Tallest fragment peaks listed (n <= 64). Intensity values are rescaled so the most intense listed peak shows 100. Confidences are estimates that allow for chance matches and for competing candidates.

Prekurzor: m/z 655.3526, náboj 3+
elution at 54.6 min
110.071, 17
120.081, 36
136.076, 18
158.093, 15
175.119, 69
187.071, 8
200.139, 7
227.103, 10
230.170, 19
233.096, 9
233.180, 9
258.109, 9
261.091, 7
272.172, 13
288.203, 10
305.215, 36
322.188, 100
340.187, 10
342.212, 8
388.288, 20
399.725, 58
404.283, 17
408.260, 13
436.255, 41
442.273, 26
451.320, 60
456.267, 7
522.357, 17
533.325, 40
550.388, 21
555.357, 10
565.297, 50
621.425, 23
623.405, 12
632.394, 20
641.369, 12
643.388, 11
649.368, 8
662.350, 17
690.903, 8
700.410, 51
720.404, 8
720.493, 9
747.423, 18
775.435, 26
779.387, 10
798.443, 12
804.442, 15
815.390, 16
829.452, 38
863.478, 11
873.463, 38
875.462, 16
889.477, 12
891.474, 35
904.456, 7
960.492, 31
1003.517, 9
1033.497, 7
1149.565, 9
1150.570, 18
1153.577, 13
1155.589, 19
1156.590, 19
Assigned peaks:
y1+	175.119
y2+	288.203
y6+	643.388
y7+	700.410
y8+	829.452
y9+	960.492
b1+	404.283
b2+	533.325
b3+	632.394
b4+	747.423
b5+	804.442
b6+	891.474
y1-NH3+	158.093
b6-H2O+	873.463
a6+	863.478
tag ion	305.215
Rank 1: (tmtpro)-VEVDGSIMEGGGQILR (confidence 99%)
PTMs: a TMTpro tag on the N-terminus; Elemental formula: C77[13C]7H143N21[15N]2O28S; Monoisotopic mass: 1963.0369 Da; Mass error: -0.5 ppm; Explained intensity: 34%; Bonds covered: 12 of 15; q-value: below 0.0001; Taxon: Homo sapiens; Residues whose order the peaks leave open: G11-I14

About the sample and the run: The biological source of the sample is Homo sapiens. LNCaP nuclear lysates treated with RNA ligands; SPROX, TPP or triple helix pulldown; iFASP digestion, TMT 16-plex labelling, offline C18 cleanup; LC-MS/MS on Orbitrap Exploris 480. Sample details: strain: LNCaP; material: nuclear lysate. Proteins were cut into peptides with trypsin. Precursors were fragmented using HCD; instrument: Orbitrap Exploris 480.